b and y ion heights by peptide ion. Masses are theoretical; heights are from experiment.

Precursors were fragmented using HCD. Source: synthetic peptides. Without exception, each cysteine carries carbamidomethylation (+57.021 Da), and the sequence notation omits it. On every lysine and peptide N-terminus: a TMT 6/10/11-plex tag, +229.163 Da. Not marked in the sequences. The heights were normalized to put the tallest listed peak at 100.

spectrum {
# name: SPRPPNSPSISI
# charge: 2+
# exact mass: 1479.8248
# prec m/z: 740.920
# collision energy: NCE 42
Peak: 132.102, Intensity: 27 [y(1)+];
Peak: 219.134, Intensity: 63 [y(2)+];
Peak: 317.202, Intensity: 100 [b(1)+];
Peak: 332.218, Intensity: 4 [y(3)+];
Peak: 439.756, Intensity: 21 [b(6)++];
Peak: 483.272, Intensity: 25 [b(7)++];
Peak: 516.303, Intensity: 14 [y(5)+];
Peak: 531.798, Intensity: 14 [b(8)++];
Peak: 570.356, Intensity: 27 [b(3)+];
Peak: 575.314, Intensity: 89 [b(9)++];
Peak: 631.856, Intensity: 14 [b(10)++];
Peak: 675.372, Intensity: 16 [b(11)++];
Peak: 764.462, Intensity: 3 [b(5)+];
Peak: 814.430, Intensity: 3 [y(8)+];
Peak: 878.505, Intensity: 8 [b(6)+];
Peak: 911.483, Intensity: 40 [y(9)+];
Peak: 965.537, Intensity: 12 [b(7)+];
Peak: 1062.589, Intensity: 1 [b(8)+];
Peak: 1067.584, Intensity: 3 [y(10)+];
Peak: 1149.621, Intensity: 16 [b(9)+];
Peak: 1164.637, Intensity: 27 [y(11)+];
Peak: 1262.705, Intensity: 3 [b(10)+];
Peak: 1349.737, Intensity: 1 [b(11)+]
}

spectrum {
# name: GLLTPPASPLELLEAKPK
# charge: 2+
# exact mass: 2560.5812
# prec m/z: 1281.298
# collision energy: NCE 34
Peak: 287.192, Intensity: 5 [b(1)+];
Peak: 376.276, Intensity: 3 [y(1)+];
Peak: 400.276, Intensity: 17 [b(2)+];
Peak: 473.328, Intensity: 44 [y(2)+];
Peak: 513.360, Intensity: 40 [b(3)+];
Peak: 614.407, Intensity: 100 [b(4)+];
Peak: 798.510, Intensity: 3 [y(10)++];
Peak: 830.586, Intensity: 8 [y(3)+];
Peak: 879.550, Intensity: 7 [b(7)+];
Peak: 901.624, Intensity: 14 [y(4)+];
Peak: 966.582, Intensity: 13 [b(8)+];
Peak: 974.598, Intensity: 79 [y(14)++];
Peak: 1025.122, Intensity: 5 [y(15)++];
Peak: 1030.666, Intensity: 7 [y(5)+];
Peak: 1045.137, Intensity: 22 [b(16)++];
Peak: 1143.750, Intensity: 5 [y(6)+];
Peak: 1256.834, Intensity: 4 [y(7)+];
Peak: 1596.014, Intensity: 8 [y(10)+];
Peak: 1683.046, Intensity: 3 [y(11)+];
Peak: 1948.188, Intensity: 12 [y(14)+]
}

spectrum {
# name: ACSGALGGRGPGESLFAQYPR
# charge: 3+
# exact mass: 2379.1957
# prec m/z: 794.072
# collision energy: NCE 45
Peak: 175.119, Intensity: 64 [y(1)+];
Peak: 272.172, Intensity: 58 [y(2)+];
Peak: 301.207, Intensity: 50 [b(1)+];
Peak: 435.235, Intensity: 19 [y(3)+];
Peak: 461.238, Intensity: 31 [b(2)+];
Peak: 530.282, Intensity: 12 [b(9)++];
Peak: 548.270, Intensity: 23 [b(3)+];
Peak: 563.294, Intensity: 13 [y(4)+];
Peak: 605.291, Intensity: 68 [b(4)+];
Peak: 634.331, Intensity: 26 [y(5)+];
Peak: 635.830, Intensity: 6 [b(12)++];
Peak: 676.329, Intensity: 100 [b(5)+];
Peak: 700.351, Intensity: 32 [b(13)++];
Peak: 743.867, Intensity: 56 [b(14)++];
Peak: 781.399, Intensity: 29 [y(6)+];
Peak: 789.413, Intensity: 36 [b(6)+];
Peak: 796.402, Intensity: 5 [y(15)++];
Peak: 800.409, Intensity: 30 [b(15)++];
Peak: 846.434, Intensity: 25 [b(7)+];
Peak: 873.943, Intensity: 19 [b(16)++];
Peak: 894.483, Intensity: 15 [y(7)+];
Peak: 903.456, Intensity: 17 [b(8)+];
Peak: 909.462, Intensity: 10 [b(17)++];
Peak: 960.490, Intensity: 5 [y(19)++];
Peak: 973.491, Intensity: 4 [b(18)++];
Peak: 981.515, Intensity: 39 [y(8)+];
Peak: 1040.505, Intensity: 4 [y(20)++];
Peak: 1059.557, Intensity: 4 [b(9)+];
Peak: 1103.549, Intensity: 4 [b(20)++];
Peak: 1110.558, Intensity: 8 [y(9)+];
Peak: 1167.579, Intensity: 19 [y(10)+];
Peak: 1264.632, Intensity: 23 [y(11)+];
Peak: 1270.652, Intensity: 4 [b(12)+];
Peak: 1321.654, Intensity: 31 [y(12)+]
}

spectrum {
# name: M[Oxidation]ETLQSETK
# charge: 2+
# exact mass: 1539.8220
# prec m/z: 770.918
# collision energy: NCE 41
Peak: 376.276, Intensity: 86 [y(1)+];
Peak: 377.206, Intensity: 13 [b(1)+];
Peak: 477.323, Intensity: 100 [y(2)+];
Peak: 506.248, Intensity: 10 [b(2)+];
Peak: 606.366, Intensity: 39 [y(3)+];
Peak: 693.398, Intensity: 91 [y(4)+];
Peak: 720.380, Intensity: 7 [b(4)+];
Peak: 821.457, Intensity: 47 [y(5)+];
Peak: 848.439, Intensity: 5 [b(5)+];
Peak: 934.541, Intensity: 45 [y(6)+];
Peak: 1035.588, Intensity: 26 [y(7)+];
Peak: 1164.631, Intensity: 22 [y(8)+]
}

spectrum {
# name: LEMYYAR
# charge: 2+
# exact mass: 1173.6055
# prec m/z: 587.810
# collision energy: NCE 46
Peak: 175.119, Intensity: 74 [y(1)+];
Peak: 246.156, Intensity: 10 [y(2)+];
Peak: 343.254, Intensity: 24 [b(1)+];
Peak: 409.219, Intensity: 8 [y(3)+];
Peak: 472.297, Intensity: 100 [b(2)+];
Peak: 572.283, Intensity: 6 [y(4)+];
Peak: 603.337, Intensity: 62 [b(3)+];
Peak: 703.323, Intensity: 13 [y(5)+];
Peak: 766.401, Intensity: 21 [b(4)+];
Peak: 832.366, Intensity: 5 [y(6)+]
}

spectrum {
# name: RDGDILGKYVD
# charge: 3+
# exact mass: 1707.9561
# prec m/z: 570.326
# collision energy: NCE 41
Peak: 134.045, Intensity: 1 [y(1)+];
Peak: 193.639, Intensity: 2 [b(1)++];
Peak: 233.113, Intensity: 2 [y(2)+];
Peak: 251.153, Intensity: 8 [b(2)++];
Peak: 279.664, Intensity: 2 [b(3)++];
Peak: 337.177, Intensity: 100 [b(4)++];
Peak: 386.271, Intensity: 3 [b(1)+];
Peak: 393.719, Intensity: 8 [b(5)++];
Peak: 450.261, Intensity: 4 [b(6)++];
Peak: 478.772, Intensity: 5 [b(7)++];
Peak: 501.298, Intensity: 2 [b(2)+];
Peak: 558.320, Intensity: 3 [b(3)+];
Peak: 576.329, Intensity: 3 [y(8)++];
Peak: 673.347, Intensity: 26 [b(4)+];
Peak: 738.932, Intensity: 3 [b(9)++];
Peak: 753.434, Intensity: 4 [y(4)+];
Peak: 786.431, Intensity: 7 [b(5)+];
Peak: 810.456, Intensity: 22 [y(5)+];
Peak: 899.515, Intensity: 3 [b(6)+];
Peak: 923.540, Intensity: 8 [y(6)+];
Peak: 956.536, Intensity: 8 [b(7)+];
Peak: 1036.624, Intensity: 5 [y(7)+]
}

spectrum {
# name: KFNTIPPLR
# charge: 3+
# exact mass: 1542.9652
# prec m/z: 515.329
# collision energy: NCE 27
Peak: 175.119, Intensity: 53 [y(1)+];
Peak: 241.658, Intensity: 3 [y(4)++];
Peak: 288.203, Intensity: 12 [y(2)+];
Peak: 294.218, Intensity: 10 [b(1)++];
Peak: 367.752, Intensity: 4 [b(2)++];
Peak: 385.256, Intensity: 2 [y(3)+];
Peak: 424.773, Intensity: 12 [b(3)++];
Peak: 475.297, Intensity: 42 [b(4)++];
Peak: 482.309, Intensity: 29 [y(4)+];
Peak: 531.839, Intensity: 100 [b(5)++];
Peak: 580.366, Intensity: 7 [b(6)++];
Peak: 595.393, Intensity: 6 [y(5)+];
Peak: 628.892, Intensity: 2 [b(7)++];
Peak: 685.434, Intensity: 16 [b(8)++];
Peak: 696.440, Intensity: 9 [y(6)+];
Peak: 810.483, Intensity: 2 [y(7)+];
Peak: 949.587, Intensity: 1 [b(4)+];
Peak: 957.552, Intensity: 3 [y(8)+];
Peak: 1062.671, Intensity: 6 [b(5)+]
}

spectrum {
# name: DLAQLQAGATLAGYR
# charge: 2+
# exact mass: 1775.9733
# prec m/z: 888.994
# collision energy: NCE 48
Peak: 175.119, Intensity: 21 [y(1)+];
Peak: 338.182, Intensity: 2 [y(2)+];
Peak: 345.197, Intensity: 100 [b(1)+];
Peak: 395.204, Intensity: 4 [y(3)+];
Peak: 458.281, Intensity: 34 [b(2)+];
Peak: 466.241, Intensity: 4 [y(4)+];
Peak: 529.318, Intensity: 37 [b(3)+];
Peak: 579.325, Intensity: 2 [y(5)+];
Peak: 657.377, Intensity: 40 [b(4)+];
Peak: 680.373, Intensity: 2 [y(6)+];
Peak: 770.461, Intensity: 8 [b(5)+];
Peak: 808.431, Intensity: 3 [y(8)+];
Peak: 879.468, Intensity: 2 [y(9)+];
Peak: 898.520, Intensity: 4 [b(6)+];
Peak: 969.557, Intensity: 1 [b(7)+];
Peak: 1007.527, Intensity: 2 [y(10)+];
Peak: 1026.578, Intensity: 1 [b(8)+]
}

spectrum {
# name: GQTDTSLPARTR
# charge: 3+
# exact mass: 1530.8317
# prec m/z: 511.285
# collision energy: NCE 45
Peak: 175.119, Intensity: 64 [y(1)+];
Peak: 276.167, Intensity: 11 [y(2)+];
Peak: 287.192, Intensity: 25 [b(1)+];
Peak: 300.682, Intensity: 26 [y(5)++];
Peak: 357.224, Intensity: 8 [y(6)++];
Peak: 415.250, Intensity: 48 [b(2)+];
Peak: 451.264, Intensity: 26 [y(8)++];
Peak: 503.305, Intensity: 5 [y(4)+];
Peak: 516.298, Intensity: 28 [b(3)+];
Peak: 600.358, Intensity: 41 [y(5)+];
Peak: 631.325, Intensity: 100 [b(4)+];
Peak: 732.373, Intensity: 28 [b(5)+];
Peak: 800.474, Intensity: 4 [y(7)+];
Peak: 819.405, Intensity: 21 [b(6)+];
Peak: 1100.578, Intensity: 5 [b(9)+]
}

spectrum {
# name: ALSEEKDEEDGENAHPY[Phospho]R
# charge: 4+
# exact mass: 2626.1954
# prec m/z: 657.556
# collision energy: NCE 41
Peak: 175.119, Intensity: 16 [y(1)+];
Peak: 258.104, Intensity: 4 [y(3)++];
Peak: 301.207, Intensity: 9 [b(1)+];
Peak: 326.634, Intensity: 10 [y(4)++];
Peak: 362.152, Intensity: 2 [y(5)++];
Peak: 414.291, Intensity: 9 [b(2)+];
Peak: 418.149, Intensity: 4 [y(2)+];
Peak: 419.174, Intensity: 1 [y(6)++];
Peak: 501.323, Intensity: 5 [b(3)+];
Peak: 512.206, Intensity: 2 [y(8)++];
Peak: 515.201, Intensity: 100 [y(3)+];
Peak: 558.837, Intensity: 10 [b(6)++];
Peak: 616.350, Intensity: 24 [b(7)++];
Peak: 630.366, Intensity: 7 [b(4)+];
Peak: 634.241, Intensity: 2 [y(10)++];
Peak: 652.260, Intensity: 14 [y(4)+];
Peak: 680.872, Intensity: 12 [b(8)++];
Peak: 723.297, Intensity: 6 [y(5)+];
Peak: 745.393, Intensity: 8 [b(9)++];
Peak: 759.409, Intensity: 4 [b(5)+];
Peak: 802.906, Intensity: 20 [b(10)++];
Peak: 831.417, Intensity: 13 [b(11)++];
Peak: 837.340, Intensity: 4 [y(6)+];
Peak: 895.938, Intensity: 13 [b(12)++];
Peak: 952.960, Intensity: 13 [b(13)++];
Peak: 988.478, Intensity: 4 [b(14)++];
Peak: 1023.404, Intensity: 2 [y(8)+]
}

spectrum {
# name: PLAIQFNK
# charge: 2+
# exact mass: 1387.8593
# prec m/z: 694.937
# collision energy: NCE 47
Peak: 327.223, Intensity: 17 [b(1)+];
Peak: 376.276, Intensity: 35 [y(1)+];
Peak: 440.307, Intensity: 100 [b(2)+];
Peak: 490.319, Intensity: 22 [y(2)+];
Peak: 511.344, Intensity: 99 [b(3)+];
Peak: 624.428, Intensity: 23 [b(4)+];
Peak: 637.387, Intensity: 19 [y(3)+];
Peak: 752.487, Intensity: 13 [b(5)+];
Peak: 765.446, Intensity: 9 [y(4)+];
Peak: 878.530, Intensity: 5 [y(5)+];
Peak: 899.555, Intensity: 1 [b(6)+];
Peak: 949.567, Intensity: 3 [y(6)+];
Peak: 1013.598, Intensity: 1 [b(7)+]
}

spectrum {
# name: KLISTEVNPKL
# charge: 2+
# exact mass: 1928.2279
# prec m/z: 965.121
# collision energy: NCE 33
Peak: 489.360, Intensity: 3 [y(2)+];
Peak: 565.863, Intensity: 3 [b(6)++];
Peak: 586.413, Intensity: 100 [y(3)+];
Peak: 587.428, Intensity: 54 [b(1)+];
Peak: 615.397, Intensity: 3 [b(7)++];
Peak: 671.911, Intensity: 1 [y(10)++];
Peak: 672.419, Intensity: 13 [b(8)++];
Peak: 700.456, Intensity: 26 [y(4)+];
Peak: 720.945, Intensity: 2 [b(9)++];
Peak: 799.524, Intensity: 14 [y(5)+];
Peak: 813.596, Intensity: 26 [b(3)+];
Peak: 899.574, Intensity: 67 [b(10)++];
Peak: 900.628, Intensity: 8 [b(4)+];
Peak: 928.567, Intensity: 6 [y(6)+];
Peak: 1001.676, Intensity: 7 [b(5)+];
Peak: 1029.614, Intensity: 5 [y(7)+];
Peak: 1116.646, Intensity: 21 [y(8)+];
Peak: 1130.719, Intensity: 18 [b(6)+];
Peak: 1229.787, Intensity: 27 [b(7)+];
Peak: 1342.814, Intensity: 17 [y(10)+];
Peak: 1343.830, Intensity: 50 [b(8)+]
}

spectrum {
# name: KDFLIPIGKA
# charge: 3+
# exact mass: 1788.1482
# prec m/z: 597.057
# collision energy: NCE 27
Peak: 351.731, Intensity: 20 [b(2)++];
Peak: 357.739, Intensity: 29 [y(5)++];
Peak: 414.281, Intensity: 3 [y(6)++];
Peak: 425.265, Intensity: 4 [b(3)++];
Peak: 481.807, Intensity: 26 [b(4)++];
Peak: 504.334, Intensity: 9 [y(3)+];
Peak: 538.349, Intensity: 100 [b(5)++];
Peak: 586.876, Intensity: 3 [b(6)++];
Peak: 617.418, Intensity: 4 [y(4)+];
Peak: 643.418, Intensity: 4 [b(7)++];
Peak: 714.471, Intensity: 51 [y(5)+];
Peak: 827.555, Intensity: 4 [y(6)+];
Peak: 962.608, Intensity: 3 [b(4)+];
Peak: 1075.692, Intensity: 8 [b(5)+];
Peak: 1087.708, Intensity: 3 [y(8)+]
}